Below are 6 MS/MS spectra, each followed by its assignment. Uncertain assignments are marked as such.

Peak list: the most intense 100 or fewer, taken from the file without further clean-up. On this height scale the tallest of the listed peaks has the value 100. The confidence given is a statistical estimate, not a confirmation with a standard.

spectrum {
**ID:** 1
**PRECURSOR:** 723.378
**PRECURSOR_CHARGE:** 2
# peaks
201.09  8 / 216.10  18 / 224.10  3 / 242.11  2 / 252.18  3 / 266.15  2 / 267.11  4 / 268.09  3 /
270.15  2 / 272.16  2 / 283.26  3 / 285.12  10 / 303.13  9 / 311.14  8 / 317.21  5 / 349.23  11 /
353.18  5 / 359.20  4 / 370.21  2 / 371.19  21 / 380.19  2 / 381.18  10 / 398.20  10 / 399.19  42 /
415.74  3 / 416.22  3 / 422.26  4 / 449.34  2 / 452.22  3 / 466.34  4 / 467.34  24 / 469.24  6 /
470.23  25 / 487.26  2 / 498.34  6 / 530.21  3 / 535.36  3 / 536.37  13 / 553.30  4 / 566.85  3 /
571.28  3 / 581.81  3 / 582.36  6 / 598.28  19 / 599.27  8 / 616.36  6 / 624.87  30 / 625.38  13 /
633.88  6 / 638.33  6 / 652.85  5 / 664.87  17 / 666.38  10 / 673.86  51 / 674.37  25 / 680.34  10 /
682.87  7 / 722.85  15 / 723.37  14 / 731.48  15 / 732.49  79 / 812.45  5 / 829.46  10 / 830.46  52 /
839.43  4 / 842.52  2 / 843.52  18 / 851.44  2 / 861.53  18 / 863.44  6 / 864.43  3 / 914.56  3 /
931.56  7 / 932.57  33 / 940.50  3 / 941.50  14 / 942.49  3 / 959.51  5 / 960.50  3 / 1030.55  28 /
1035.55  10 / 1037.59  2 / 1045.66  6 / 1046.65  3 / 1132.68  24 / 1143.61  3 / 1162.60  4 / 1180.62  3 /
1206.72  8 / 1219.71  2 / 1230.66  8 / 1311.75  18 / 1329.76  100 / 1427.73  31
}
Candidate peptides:
  QSSLAEPVS(+79.97)PSK(+4.03)K(+4.03) (very strong, 98%)
Assignments: 201.09 is internal-AE; 216.10 is b2+; 283.26 is y2+; 285.12 is b3-H2O+; 303.13 is b3+; 317.21 is internal-PSK(+4.03); 359.20 is internal-SSLA; 398.20 is b4-H2O+; 399.19 is b4-NH3+; 415.74 is y7++; 416.22 is b4+; 449.34 is y4-H2O+; 467.34 is y4+; 469.24 is b5-H2O+; 470.23 is b5-NH3+; 487.26 is b5+; 536.37 is y5-H3PO4+; 566.85 is y11-H3PO4++; 598.28 is b6-H2O+; 599.27 is b6-NH3+; 680.34 is internal-PVS(+79.97)PSK(+4.03); 732.49 is y7-H3PO4+; 812.45 is y7-H2O+; 830.46 is y7+; 861.53 is y8-H3PO4+; 932.57 is y9-H3PO4+; 941.50 is y8-H2O+; 942.49 is y8-NH3+; 959.51 is y8+; 1030.55 is y9+; 1045.66 is y10-H3PO4+; 1132.68 is y11-H3PO4+; 1219.71 is y12-H3PO4+; 1230.66 is y11+

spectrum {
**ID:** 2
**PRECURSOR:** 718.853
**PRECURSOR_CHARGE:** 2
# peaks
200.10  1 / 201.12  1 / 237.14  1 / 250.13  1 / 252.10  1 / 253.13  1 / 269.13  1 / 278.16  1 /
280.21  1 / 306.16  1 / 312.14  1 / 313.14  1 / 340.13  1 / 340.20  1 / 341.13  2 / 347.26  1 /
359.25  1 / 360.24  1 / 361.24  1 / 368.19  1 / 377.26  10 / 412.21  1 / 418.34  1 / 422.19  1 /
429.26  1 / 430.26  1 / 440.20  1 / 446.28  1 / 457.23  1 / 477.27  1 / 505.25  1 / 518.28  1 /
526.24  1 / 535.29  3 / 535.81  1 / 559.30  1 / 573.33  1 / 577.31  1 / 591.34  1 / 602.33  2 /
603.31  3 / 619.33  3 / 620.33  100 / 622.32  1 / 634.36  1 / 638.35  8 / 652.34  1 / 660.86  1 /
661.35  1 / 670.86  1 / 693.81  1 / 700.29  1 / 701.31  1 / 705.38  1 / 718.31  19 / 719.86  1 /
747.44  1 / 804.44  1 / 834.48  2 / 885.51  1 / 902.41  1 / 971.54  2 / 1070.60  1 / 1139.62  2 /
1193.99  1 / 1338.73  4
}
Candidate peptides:
  AQS(+79.97)VHSLVPQER(+6.02) (strong, 90%)
Assignments: 200.10 is b2+; 269.13 is b3-H3PO4+; 368.19 is b4-H3PO4+; 477.27 is y8-H2O++; 505.25 is b5-H3PO4+; 518.28 is y4-NH3+; 535.29 is y4+; 535.81 is y9++; 634.36 is y5+; 705.38 is b7-H3PO4+; 747.44 is y6+; 804.44 is b8-H3PO4+; 834.48 is y7+; 902.41 is b8+; 971.54 is y8+; 1070.60 is y9+; 1139.62 is y10-H3PO4+

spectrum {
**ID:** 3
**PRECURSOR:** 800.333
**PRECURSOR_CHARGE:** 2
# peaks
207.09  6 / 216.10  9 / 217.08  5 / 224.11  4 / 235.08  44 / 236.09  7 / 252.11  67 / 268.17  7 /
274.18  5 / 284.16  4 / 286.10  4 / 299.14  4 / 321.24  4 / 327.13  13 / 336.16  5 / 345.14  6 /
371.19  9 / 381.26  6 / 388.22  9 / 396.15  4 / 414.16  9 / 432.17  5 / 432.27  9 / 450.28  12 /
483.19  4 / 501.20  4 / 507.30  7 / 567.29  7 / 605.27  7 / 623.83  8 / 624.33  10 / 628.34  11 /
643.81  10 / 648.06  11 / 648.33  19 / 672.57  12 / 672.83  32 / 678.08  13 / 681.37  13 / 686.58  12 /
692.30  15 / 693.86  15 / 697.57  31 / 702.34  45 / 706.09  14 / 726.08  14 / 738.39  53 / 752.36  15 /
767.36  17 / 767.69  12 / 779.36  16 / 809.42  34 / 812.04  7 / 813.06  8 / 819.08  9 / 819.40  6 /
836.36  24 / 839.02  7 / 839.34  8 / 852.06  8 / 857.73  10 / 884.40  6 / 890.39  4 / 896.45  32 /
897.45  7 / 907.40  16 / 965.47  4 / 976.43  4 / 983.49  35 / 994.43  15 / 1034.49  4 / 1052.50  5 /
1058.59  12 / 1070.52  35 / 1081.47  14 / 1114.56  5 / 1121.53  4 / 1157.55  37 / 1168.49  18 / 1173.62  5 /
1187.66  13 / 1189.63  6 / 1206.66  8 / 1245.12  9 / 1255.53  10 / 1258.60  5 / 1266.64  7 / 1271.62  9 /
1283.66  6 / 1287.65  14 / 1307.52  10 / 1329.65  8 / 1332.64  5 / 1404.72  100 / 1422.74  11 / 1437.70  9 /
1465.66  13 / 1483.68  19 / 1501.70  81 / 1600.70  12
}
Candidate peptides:
  AGSESSSSAGSSGS(+79.97)LSR(+6.02) (strong, 95%)
Assignments: 216.10 is b3+; 268.17 is y2+; 327.13 is b4-H2O+; 345.14 is b4+; 381.26 is y3+; 414.16 is b5-H2O+; 432.17 is b5+; 450.28 is y4-H3PO4+; 501.20 is b6-H2O+; 507.30 is y5-H3PO4+; 605.27 is y5+; 681.37 is y7-H3PO4+; 738.39 is y8-H3PO4+; 809.42 is y9-H3PO4+; 836.36 is y8+; 896.45 is y10-H3PO4+; 907.40 is y9+; 976.43 is y10-H2O+; 983.49 is y11-H3PO4+; 994.43 is y10+; 1070.52 is y12-H3PO4+; 1081.47 is y11+; 1157.55 is y13-H3PO4+; 1168.49 is y12+; 1255.53 is y13+

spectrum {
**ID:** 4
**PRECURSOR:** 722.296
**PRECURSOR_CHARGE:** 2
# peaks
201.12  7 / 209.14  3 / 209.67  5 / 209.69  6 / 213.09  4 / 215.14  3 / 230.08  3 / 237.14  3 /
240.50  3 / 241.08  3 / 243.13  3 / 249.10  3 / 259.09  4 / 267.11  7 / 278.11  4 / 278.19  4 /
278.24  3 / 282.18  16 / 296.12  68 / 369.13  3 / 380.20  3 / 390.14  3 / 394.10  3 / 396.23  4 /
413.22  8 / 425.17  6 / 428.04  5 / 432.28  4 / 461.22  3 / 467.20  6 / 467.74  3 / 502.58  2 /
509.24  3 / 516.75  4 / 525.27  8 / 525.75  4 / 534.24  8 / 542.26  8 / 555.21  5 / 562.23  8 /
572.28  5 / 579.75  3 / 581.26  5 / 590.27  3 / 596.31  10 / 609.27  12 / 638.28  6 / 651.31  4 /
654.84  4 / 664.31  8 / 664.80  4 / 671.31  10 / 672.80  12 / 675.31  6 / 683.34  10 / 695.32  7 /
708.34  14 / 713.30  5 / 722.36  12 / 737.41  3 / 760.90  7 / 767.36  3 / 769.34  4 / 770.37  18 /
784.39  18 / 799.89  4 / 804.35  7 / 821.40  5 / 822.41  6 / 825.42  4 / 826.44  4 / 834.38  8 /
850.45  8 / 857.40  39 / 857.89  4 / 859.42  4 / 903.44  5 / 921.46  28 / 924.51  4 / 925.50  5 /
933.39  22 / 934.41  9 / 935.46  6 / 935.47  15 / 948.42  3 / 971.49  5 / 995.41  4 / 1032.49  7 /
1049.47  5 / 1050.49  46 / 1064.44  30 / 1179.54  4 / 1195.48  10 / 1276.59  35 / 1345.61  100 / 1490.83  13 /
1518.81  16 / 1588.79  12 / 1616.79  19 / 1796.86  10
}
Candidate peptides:
  S(+79.97)PEEHLEEMMK(+4.03) (very strong, 99%)
Assignments: 215.14 is internal-LE-CO; 241.08 is internal-EE-H2O; 243.13 is internal-LE; 249.10 is internal-EH-H2O; 259.09 is internal-EE; 267.11 is internal-EH; 282.18 is y2+; 296.12 is b3-H3PO4+; 380.20 is internal-EHL; 390.14 is internal-EEM; 394.10 is b3+; 413.22 is y3+; 425.17 is b4-H3PO4+; 461.22 is y7++; 467.20 is b8-H3PO4++; 509.24 is internal-EEHL; 516.75 is y8-H2O++; 525.75 is y8++; 542.26 is y4+; 562.23 is b5-H3PO4+; 581.26 is y9-H2O++; 590.27 is y9++; 671.31 is y5+; 675.31 is b6-H3PO4+; 713.30 is precursor-H2O++; 767.36 is y6-NH3+; 784.39 is y6+; 804.35 is b7-H3PO4+; 903.44 is y7-H2O+; 921.46 is y7+; 933.39 is b8-H3PO4+; 1032.49 is y8-H2O+; 1050.49 is y8+; 1064.44 is b9-H3PO4+; 1179.54 is y9+; 1195.48 is b10-H3PO4+; 1276.59 is y10+

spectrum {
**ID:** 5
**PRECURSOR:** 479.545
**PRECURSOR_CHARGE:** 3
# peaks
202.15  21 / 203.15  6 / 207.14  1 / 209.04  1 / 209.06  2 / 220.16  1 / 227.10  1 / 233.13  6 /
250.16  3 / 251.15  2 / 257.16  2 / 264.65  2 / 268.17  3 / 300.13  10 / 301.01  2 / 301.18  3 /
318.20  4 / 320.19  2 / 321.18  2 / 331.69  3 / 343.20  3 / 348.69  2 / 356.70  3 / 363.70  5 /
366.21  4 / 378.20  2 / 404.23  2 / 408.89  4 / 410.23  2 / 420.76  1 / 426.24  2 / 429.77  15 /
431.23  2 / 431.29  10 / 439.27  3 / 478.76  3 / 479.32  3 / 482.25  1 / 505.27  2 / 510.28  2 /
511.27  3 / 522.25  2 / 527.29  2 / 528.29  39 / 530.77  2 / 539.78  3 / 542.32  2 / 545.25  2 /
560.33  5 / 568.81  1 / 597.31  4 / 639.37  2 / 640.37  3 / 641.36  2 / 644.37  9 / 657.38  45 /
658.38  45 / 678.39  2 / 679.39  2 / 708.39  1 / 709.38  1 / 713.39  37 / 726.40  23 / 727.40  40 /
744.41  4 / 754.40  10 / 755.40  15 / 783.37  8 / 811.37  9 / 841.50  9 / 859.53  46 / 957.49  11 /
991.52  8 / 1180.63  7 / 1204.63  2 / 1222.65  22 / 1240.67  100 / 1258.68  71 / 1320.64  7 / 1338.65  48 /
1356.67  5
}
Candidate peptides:
  SR(+6.02)YS(+79.97)R(+6.02)S(+79.97)PYSR(+6.02) (moderate, 65%)
Assignments: 233.13 is b2-NH3+; 250.16 is b2+; 251.15 is y2-NH3+; 264.65 is y4++; 268.17 is y2+; 431.23 is y3+; 482.25 is b4-H3PO4+; 510.28 is y4-H2O+; 511.27 is y4-NH3+; 528.29 is y4+; 545.25 is y8-H3PO4++; 597.31 is y5-H3PO4+; 644.37 is b5-H3PO4+; 811.37 is b6-H3PO4+

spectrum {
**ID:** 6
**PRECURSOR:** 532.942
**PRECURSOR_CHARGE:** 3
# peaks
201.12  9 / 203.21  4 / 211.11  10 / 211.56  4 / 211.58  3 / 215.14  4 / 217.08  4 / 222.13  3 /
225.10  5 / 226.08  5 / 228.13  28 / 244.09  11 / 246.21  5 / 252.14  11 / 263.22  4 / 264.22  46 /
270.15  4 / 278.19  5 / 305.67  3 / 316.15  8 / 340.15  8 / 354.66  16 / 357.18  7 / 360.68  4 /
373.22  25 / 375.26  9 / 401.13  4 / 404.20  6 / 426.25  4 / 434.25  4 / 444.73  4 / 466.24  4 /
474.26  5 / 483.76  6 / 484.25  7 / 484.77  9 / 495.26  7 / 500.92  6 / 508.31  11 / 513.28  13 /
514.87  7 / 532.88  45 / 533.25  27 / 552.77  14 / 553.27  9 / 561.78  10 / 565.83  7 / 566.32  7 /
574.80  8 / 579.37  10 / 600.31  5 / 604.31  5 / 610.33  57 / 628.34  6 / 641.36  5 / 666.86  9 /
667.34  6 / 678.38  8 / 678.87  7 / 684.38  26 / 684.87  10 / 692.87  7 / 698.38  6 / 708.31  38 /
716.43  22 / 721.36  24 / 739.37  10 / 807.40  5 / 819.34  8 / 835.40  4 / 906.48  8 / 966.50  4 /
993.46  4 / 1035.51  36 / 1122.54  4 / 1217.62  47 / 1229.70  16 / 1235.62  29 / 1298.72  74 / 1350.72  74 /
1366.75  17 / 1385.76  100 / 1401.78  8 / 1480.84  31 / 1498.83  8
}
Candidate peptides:
  LSS(+79.97)VDR(+6.02)HHSVEIK(+4.03) (strong, 90%)
  LS(+79.97)SVDR(+6.02)HHSVEIK(+4.03) (very weak, 10%)
The site of the modification is ambiguous.
Assignments (best match): 201.12 is b2+; 246.21 is y2-H2O+; 264.22 is y2+; 270.15 is b3-H3PO4+; 316.15 is internal-SVE; 375.26 is y3-H2O+; 466.24 is y11+++; 508.31 is y8++; 565.83 is y9++; 579.37 is y5+; 716.43 is y6+; 1229.70 is y10+; 1235.62 is b11-H3PO4+; 1298.72 is y11-H3PO4+; 1385.76 is y12-H3PO4+

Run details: Sample: Homo sapiens. The protease here was trypsin. The mass spectrometer used for acquisition was Q Exactive HF-X. These are deconvoluted peaks, so an ion of higher charge, the precursor included, can appear at its 1+ m/z.